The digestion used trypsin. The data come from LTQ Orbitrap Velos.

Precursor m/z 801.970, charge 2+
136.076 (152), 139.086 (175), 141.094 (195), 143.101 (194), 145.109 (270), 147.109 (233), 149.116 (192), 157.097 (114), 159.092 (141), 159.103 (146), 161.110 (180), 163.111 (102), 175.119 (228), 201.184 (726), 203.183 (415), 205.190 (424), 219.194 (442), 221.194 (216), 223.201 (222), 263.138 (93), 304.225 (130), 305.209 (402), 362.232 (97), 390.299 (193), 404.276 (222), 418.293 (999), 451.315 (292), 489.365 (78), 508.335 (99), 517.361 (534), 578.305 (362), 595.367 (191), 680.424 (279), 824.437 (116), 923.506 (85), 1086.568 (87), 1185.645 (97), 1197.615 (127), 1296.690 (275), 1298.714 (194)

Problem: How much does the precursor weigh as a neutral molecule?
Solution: Computed: 1601.925 Da. Method: (m/z − 1.00728) × 2.

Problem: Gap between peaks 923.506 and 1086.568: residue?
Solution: That is a gap of 163.062, so it matches tyrosine (Y) (residue mass 163.063).

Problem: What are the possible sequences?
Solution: [+304.2054]-IVYVNDSGK[+304.2054]
Confidence: 99%

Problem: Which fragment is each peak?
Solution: 418.29 b1; 517.36 b2; 305.21 cleaved tag; 451.32 y1; 680.42 b3; 390.30 a1; 595.37 y3; 136.08 imm(Y); 824.44 y5; 508.34 y2; 1185.65 y8; 1086.57 y7; 923.51 y6; 489.37 a2